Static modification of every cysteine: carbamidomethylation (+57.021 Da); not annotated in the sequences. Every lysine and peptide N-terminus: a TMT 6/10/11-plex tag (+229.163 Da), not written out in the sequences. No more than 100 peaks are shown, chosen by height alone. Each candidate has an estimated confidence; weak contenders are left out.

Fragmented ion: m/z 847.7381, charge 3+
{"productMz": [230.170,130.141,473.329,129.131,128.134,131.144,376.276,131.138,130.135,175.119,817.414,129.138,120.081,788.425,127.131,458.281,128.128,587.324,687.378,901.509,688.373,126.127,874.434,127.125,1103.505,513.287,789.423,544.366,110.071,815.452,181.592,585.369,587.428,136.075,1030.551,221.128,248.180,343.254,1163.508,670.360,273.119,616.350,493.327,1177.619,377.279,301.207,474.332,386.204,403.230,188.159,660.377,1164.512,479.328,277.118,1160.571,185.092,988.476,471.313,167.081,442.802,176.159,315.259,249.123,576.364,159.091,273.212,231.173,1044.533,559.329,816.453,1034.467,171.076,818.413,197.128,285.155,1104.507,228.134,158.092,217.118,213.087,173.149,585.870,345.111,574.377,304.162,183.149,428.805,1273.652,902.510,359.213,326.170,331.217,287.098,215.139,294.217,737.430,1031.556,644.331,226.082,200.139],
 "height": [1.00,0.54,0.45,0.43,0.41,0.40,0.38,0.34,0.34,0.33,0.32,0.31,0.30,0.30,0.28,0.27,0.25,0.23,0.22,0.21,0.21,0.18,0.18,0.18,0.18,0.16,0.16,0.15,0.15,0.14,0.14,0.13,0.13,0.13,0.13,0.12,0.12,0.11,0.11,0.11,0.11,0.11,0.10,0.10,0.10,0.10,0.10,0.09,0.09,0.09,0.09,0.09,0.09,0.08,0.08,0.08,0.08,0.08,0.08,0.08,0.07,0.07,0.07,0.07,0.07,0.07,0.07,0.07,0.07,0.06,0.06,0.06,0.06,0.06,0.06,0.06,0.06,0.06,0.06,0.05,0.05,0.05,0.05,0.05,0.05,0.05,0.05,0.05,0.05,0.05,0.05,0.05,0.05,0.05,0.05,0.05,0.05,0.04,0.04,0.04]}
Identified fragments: 230.170 intact tag, 130.141 tag reporter, 129.131 tag reporter, 128.134 tag reporter, 131.144 tag reporter, 131.138 tag reporter, 130.135 tag reporter, 175.119 y1, 817.414 b5, 129.138 tag reporter, 120.081 F immonium, 788.425 y7, 127.131 tag reporter, 458.281 b2, 128.128 tag reporter, 587.324 b3, 687.378 y6, 901.509 y8, 688.373 b4, 126.127 tag reporter, 874.434 b6, 127.125 tag reporter, 1103.505 b8, 789.423 a5, 1030.551 y9, 343.254 b1, 670.360 b4-H2O, 273.119 int TGN, 1177.619 y10, 386.204 y3-NH3, 403.230 y3, 660.377 a4, 988.476 b7, 315.259 a1, 231.173 intact tag M+1, 559.329 a3, 818.413 b5 M+1, 285.155 int GNI, 1104.507 b8 M+1, 158.092 y1-NH3, 304.162 y2, 902.510 y8 M+1, 287.098 int GND, 1031.556 y9 M+1
Ranked matches: {"LDETEGNDCTFEITGNIVER": "high"}
Formula: C103[13C]4H170N27[15N]O41S
Theoretical neutral mass: 2540.1904 Da
Bond coverage: 16 of 19
Observed mass: 2540.192 Da
Residues whose order the peaks leave open: C9-T10, G15-I17

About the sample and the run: Sample species: Sus scrofa domesticus. The study compares lung proteomes of control pigs and pigs that breathed hydrogen sulfide, using this as a test case for MS2, SPS-MS3 and real-time-search MS3 acquisition of TMT-labelled peptides. All conditions are pooled in one TMT 11-plex, so each run holds a mix of control and H2S samples and differs only in acquisition method. Lung proteins extracted by boiling in SDS/NP-40 lysis buffer, BCA and in-gel quantitation, TMT 11-plex labelling, peptide fractionation, Orbitrap LC-MS with MS2, SPS-MS3 or RTS-MS3 acquisition. Recorded for this sample: material: lung tissue; tmt mix: control and hydrogen sulfide inhalation lung samples; fraction: fraction 4. Protein digestion was performed with trypsin. Data were collected with HCD fragmentation on Orbitrap Fusion Lumos.